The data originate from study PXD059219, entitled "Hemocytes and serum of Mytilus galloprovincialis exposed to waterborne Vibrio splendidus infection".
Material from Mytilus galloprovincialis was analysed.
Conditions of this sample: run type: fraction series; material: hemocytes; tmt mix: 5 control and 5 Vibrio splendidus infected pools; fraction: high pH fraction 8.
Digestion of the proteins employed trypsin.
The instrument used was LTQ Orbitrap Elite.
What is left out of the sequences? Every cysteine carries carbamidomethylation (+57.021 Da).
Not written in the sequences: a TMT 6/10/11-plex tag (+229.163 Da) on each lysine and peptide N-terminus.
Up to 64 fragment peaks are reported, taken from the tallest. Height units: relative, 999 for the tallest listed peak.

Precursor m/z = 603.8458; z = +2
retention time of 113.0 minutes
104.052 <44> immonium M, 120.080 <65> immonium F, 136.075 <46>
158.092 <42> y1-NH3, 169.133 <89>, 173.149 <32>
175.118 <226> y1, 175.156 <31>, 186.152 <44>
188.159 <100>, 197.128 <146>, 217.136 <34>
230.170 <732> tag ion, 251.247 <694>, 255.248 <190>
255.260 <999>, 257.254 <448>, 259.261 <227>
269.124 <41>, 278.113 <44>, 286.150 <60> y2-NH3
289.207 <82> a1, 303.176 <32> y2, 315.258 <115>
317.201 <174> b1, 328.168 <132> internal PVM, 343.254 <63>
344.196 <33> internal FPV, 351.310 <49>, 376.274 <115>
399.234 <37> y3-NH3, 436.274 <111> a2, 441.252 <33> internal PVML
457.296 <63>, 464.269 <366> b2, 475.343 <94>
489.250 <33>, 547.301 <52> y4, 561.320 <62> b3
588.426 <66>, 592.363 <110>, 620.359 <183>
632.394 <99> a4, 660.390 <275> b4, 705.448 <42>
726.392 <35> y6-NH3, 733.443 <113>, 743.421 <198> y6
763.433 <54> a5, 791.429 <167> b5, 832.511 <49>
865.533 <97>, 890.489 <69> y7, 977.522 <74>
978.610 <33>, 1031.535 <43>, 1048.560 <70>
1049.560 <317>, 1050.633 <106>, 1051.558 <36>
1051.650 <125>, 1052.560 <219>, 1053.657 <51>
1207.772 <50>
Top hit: SFPVMLQR
Estimated confidence: very high, 99%
Mods: only the fixed ones
Chemical formula: C52[13C]4H92N13[15N]O13S
Bond coverage: 7 of 7
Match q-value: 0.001
Residues the ladder does not order: none